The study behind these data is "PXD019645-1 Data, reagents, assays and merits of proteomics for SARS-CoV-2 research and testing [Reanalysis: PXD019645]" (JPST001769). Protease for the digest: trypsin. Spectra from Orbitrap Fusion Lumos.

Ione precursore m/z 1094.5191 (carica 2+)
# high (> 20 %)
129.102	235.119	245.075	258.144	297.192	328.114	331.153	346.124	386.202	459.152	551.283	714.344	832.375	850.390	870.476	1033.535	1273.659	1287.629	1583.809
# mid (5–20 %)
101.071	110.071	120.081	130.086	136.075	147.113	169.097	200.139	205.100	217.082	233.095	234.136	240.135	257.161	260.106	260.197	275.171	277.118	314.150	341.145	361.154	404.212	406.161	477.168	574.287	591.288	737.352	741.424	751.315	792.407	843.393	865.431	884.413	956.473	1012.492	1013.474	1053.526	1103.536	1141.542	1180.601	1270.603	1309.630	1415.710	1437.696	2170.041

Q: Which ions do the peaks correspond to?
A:
| m/z | ion |
|---|---|
| 101.071 | Imm-Q |
| 120.081 | Imm-F |
| 129.102 | y1-18 |
| 130.086 | y1-17 |
| 136.075 | Imm-Y |
| 147.113 | y1 |
| 169.097 | internal-PA |
| 200.139 | internal-AK |
| 205.100 | internal-TM-28 |
| 217.082 | a2 |
| 233.095 | internal-TM |
| 245.075 | b2 |
| 257.161 | y2-18 |
| 258.144 | y2-17 |
| 260.106 | internal-MQ |
| 275.171 | y2 |
| 277.118 | internal-FE |
| 297.192 | internal-PAK |
| 328.114 | b3-18 |
| 346.124 | b3 |
| 361.154 | internal-TMQ |
| 386.202 | y3-18 |
| 404.212 | y3 |
| 459.152 | b4-18 |
| 477.168 | b4 |
| 551.283 | y4 |
| 574.287 | internal-PSFLE |
| 714.344 | y5 |
| 737.352 | internal-PSFLEY |
| 792.407 | y13^2 |
| 843.393 | y6 |
| 956.473 | y7 |
| 1103.536 | y8 |
| 1270.603 | y10-17 |
| 1287.629 | y10 |
| 1415.710 | y11 |
| 1583.809 | y13 |

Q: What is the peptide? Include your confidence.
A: DETMQPAKPSFLEYFEQK
Match probability: 0.99

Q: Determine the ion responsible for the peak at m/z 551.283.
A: m/z: 551.283 | Ion: y4 | Description: the last 4 residues (FEQK), charge 1+

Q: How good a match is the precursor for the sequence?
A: Referenced to the computed m/z of 1094.5170, the error is +1.9 ppm.

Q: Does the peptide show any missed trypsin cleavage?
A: No.

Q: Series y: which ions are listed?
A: y1, y2, y3, y4, y5, y6, y7, y8, y10, y11 and y13.